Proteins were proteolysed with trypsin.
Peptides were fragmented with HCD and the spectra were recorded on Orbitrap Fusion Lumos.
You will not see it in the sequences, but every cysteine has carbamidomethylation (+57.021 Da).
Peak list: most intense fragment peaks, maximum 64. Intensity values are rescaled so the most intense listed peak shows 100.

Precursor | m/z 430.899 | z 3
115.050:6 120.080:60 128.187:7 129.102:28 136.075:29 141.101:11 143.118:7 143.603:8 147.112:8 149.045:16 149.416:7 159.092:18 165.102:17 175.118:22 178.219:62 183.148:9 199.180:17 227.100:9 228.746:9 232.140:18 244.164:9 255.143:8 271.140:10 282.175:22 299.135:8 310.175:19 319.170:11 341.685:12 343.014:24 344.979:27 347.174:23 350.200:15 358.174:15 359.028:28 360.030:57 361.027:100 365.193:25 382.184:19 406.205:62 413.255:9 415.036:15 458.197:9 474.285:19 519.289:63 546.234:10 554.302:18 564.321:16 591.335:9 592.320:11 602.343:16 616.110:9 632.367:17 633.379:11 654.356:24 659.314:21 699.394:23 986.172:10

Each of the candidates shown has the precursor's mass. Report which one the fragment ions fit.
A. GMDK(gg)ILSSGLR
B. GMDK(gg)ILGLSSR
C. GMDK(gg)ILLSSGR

Answer: C (GMDK(gg)ILLSSGR). Count the b and y ions that match: 5 for A, 5 for B and 8 for C.

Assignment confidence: 99%
Annotation:
175.118  y1
232.140  y2
319.170  y3
406.205  y4
519.289  y5
546.234  b4
632.367  y6
659.314  b5